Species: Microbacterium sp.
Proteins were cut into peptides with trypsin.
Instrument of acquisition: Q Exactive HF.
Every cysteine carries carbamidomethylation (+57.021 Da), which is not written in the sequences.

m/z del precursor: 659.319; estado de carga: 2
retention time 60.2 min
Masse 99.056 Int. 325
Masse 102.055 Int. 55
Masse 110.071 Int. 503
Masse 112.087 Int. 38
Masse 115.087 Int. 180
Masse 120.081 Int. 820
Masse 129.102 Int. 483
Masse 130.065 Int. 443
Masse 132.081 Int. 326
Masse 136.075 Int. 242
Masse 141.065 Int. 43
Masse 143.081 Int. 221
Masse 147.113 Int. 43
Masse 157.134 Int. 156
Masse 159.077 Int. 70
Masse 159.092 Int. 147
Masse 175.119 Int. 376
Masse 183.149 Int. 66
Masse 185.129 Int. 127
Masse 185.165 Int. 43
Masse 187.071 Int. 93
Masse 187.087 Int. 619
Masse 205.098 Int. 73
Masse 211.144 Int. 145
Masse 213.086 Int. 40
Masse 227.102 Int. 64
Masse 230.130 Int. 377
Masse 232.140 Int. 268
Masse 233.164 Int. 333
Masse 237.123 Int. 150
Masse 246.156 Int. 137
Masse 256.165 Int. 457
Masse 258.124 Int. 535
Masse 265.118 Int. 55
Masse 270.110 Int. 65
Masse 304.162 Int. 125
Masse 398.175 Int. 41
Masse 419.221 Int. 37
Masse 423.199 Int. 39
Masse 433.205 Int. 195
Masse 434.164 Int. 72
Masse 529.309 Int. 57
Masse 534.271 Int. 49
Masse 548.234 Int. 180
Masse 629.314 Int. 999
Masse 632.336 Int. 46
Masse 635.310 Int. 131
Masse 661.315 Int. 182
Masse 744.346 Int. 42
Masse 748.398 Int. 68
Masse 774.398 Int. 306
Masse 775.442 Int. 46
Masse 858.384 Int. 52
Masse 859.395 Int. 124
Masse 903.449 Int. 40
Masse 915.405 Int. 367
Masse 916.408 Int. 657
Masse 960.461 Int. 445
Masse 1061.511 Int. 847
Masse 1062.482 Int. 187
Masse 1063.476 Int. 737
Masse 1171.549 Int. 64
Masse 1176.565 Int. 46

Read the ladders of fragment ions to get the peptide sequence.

Precursor: m/z 659.319; charge: 2+; neutral mass: 1316.623 Da.

y series, reading in from the C-terminus, initial value water plus a proton (19.018):
y1 175.119: +156.101 = R
y2 232.140: +57.021 = G
y ion 629.314: +397.174 = a gap that this step does not resolve
y ion 744.346: +115.032 = D
y ion 858.384: +114.038 = N
y ion 915.405: +57.021 = G
y ion 1062.482: +147.077 = F
What remains between the final y ion and the whole peptide (MH+)? 255.15 = a gap that this step does not resolve

b ions: N-terminus first, starting mass one proton (1.007):
b2 143.081: +142.074 = a gap consistent with A + A
b3 256.165: +113.084 = L/I

Together the steps give [142.074 Da]LFGND[397.174 Da]GR, with each open stretch written as its mass. L stands for leucine or isoleucine, which have the same mass.

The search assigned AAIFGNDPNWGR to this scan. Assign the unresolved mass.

142.074: AA, 142.074 by calculation
397.174: PNW, 397.175 by calculation
Whole peptide: calculated 1316.626 Da, measured 1316.623.

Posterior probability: 99%
Explained peaks: y(1) at 175.119 | y(2) at 232.140 | y(5) at 629.314 | y(6) at 744.346 | y(7) at 858.384 | y(8) at 915.405 | y(9) at 1062.482 | b(2) at 143.081 | b(3) at 256.165 | a(2) at 115.087 | int. FGND at 434.164 | immonium R-NH3 at 112.087 | immonium F at 120.081 | immonium W at 159.092
Probable co-eluting peptide: AWTGELLDEER [z=2] - b(2) at 258.124 | y(2) at 304.162 | y(3) at 433.205 | y(4) at 548.234 | y(5) at 661.315 | y(6) at 774.398 | y(8) at 960.461 | y(9) at 1061.511